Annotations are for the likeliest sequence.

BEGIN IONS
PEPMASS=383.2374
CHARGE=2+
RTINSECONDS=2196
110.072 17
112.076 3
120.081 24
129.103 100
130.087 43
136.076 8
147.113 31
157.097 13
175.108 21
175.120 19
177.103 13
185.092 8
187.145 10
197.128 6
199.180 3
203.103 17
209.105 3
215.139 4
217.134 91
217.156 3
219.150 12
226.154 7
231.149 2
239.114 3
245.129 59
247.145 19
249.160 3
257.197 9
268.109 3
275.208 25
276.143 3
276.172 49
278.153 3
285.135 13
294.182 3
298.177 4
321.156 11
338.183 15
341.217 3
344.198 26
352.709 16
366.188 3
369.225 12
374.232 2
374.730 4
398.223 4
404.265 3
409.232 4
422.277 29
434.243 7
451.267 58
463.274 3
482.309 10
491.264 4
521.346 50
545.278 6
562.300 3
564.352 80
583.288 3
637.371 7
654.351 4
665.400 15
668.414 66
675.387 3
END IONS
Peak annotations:
| m/z | ion |
|---|---|
| 147.113 | y1 +K |
| 275.208 | y2 +K |
| 422.277 | y3 +F |
| 521.346 | y4 +V |
| 668.414 | y5 +F |
| 245.129 | b2 +PF |
| 344.198 | b3 +V |
| 491.264 | b4 +F |
| 129.103 | y1-H2O |
| 130.087 | y1-NH3 |
| 257.197 | y2-H2O |
| 404.265 | y3-H2O |
| 217.134 | a2 |
| 463.274 | a4 |
| 374.232 | parent-H2O²⁺ |
| 219.150 | int(FV-CO) |
| 247.145 | int(FV) |
| 276.172 | int(FK) |
| 120.081 | immonium F |
Proposed sequence: PFVFKK [near certain]
Modifications: none
Error: +2.3 ppm
Matched intensity: 59%
Neutral mass: 764.460 Da

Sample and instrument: The sample originates from Homo sapiens. The proteins had been digested by trypsin. The method of fragmentation was HCD.